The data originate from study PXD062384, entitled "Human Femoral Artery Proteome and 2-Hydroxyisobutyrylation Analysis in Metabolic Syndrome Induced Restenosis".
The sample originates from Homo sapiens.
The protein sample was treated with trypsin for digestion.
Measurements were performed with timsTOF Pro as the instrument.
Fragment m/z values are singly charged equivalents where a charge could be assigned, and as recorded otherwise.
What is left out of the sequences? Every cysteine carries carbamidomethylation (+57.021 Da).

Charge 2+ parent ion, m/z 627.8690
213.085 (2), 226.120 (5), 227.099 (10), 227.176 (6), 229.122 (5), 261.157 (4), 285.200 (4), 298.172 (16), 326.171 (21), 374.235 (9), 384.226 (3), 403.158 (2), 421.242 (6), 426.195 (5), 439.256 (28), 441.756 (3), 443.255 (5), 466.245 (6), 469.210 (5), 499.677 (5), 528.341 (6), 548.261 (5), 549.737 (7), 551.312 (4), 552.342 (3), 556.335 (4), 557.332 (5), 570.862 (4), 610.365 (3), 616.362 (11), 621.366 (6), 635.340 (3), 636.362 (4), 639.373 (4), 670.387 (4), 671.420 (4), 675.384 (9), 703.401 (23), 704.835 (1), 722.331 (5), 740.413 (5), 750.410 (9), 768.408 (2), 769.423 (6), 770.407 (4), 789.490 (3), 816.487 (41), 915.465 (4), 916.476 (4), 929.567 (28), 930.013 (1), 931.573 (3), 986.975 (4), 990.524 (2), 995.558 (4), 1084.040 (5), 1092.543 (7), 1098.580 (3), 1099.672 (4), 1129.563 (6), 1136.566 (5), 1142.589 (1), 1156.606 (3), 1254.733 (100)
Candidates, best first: {"IPDILADLGSIK": "strong, 90%"}
Modified residues: none; Precursor mass error: +0.3 ppm; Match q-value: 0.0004; Precursor neutral mass: 1253.723 Da
Fragment matches:
298.172  a3
326.171  b3
421.242  b4-H2O
439.256  b4
552.342  b5
703.401  y7
816.487  y8
929.567  y9
995.558  b10
1254.733  precursor